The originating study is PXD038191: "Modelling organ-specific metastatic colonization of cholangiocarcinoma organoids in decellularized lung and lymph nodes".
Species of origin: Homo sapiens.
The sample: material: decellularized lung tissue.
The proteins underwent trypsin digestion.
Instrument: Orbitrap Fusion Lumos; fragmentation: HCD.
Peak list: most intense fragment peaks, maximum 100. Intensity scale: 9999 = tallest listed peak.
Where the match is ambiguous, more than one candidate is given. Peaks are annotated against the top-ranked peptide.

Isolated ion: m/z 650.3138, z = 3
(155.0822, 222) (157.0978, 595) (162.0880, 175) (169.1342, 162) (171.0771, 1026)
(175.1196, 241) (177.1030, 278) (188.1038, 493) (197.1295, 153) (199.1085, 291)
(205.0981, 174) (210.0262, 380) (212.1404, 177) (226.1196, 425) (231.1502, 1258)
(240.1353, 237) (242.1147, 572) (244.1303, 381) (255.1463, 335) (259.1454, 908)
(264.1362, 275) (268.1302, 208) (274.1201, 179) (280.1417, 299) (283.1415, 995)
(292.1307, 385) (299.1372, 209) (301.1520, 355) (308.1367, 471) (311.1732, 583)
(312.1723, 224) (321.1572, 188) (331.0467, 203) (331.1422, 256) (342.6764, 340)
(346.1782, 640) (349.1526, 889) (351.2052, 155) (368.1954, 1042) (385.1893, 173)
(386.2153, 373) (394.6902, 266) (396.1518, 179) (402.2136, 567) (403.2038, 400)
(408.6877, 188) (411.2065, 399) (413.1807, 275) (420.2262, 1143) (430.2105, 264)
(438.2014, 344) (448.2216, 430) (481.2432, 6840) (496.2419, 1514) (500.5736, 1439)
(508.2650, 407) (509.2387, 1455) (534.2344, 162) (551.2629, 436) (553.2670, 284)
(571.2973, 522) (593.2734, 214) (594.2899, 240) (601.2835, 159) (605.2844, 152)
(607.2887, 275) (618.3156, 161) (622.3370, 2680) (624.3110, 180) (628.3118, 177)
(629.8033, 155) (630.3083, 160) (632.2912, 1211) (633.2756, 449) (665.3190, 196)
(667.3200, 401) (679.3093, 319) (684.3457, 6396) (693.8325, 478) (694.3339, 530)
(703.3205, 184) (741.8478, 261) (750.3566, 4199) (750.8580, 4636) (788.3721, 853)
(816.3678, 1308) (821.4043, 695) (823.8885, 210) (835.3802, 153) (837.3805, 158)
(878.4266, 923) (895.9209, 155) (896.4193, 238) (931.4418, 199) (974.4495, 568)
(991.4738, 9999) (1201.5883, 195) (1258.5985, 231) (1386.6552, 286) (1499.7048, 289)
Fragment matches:
y1 +R	175.12
y4 +GGP	386.22
y6 +GQ	571.30
y7 +P(ox)	684.35
y7^2	342.68
y8 +H	821.40
y8^2	411.21
y9 +G	878.43
y10 +P(ox)	991.47
y10^2	496.24
b2 +GV	157.10
b3 +S	244.13
b4 +G	301.15
b5 +F	448.22
y2-NH3	255.15
y7-NH3	667.32
y10-NH3	974.45
y13-H2O	1258.60
y13-H2O^2	629.80
y14-H2O^2	665.32
y15-H2O	1386.66
y15-H2O^2	693.83
b3-H2O	226.12
b4-H2O	283.14
b5-H2O	430.21
a5	420.23
int(PG)	155.08
int(P(ox)G)	171.08
int(GF-CO)	177.10
int(GF)	205.10
int(SGF-H2O)	274.12
int(SGF)	292.13
int(P(ox)GQ)	299.14
int(P(ox)GH)	308.14
int(P(ox)GQGG)	413.18
y13-H2O^2 isotope	630.31
y15-H2O^2 isotope	694.33
Match: GVSGFPGADGIP(ox)GHP(ox)GQGGPR (90%)
Modifications: oxidation on P12 and oxidation on P15
Calculated monoisotopic mass: 1947.9187 Da
Share of listed intensity explained: 44%
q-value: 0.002
From protein: Collagen alpha-2(IV) chain (COL4A2, P08572)
Location: 109-129
Protein's organism: Homo sapiens
Precursor neutral mass: 1947.920 Da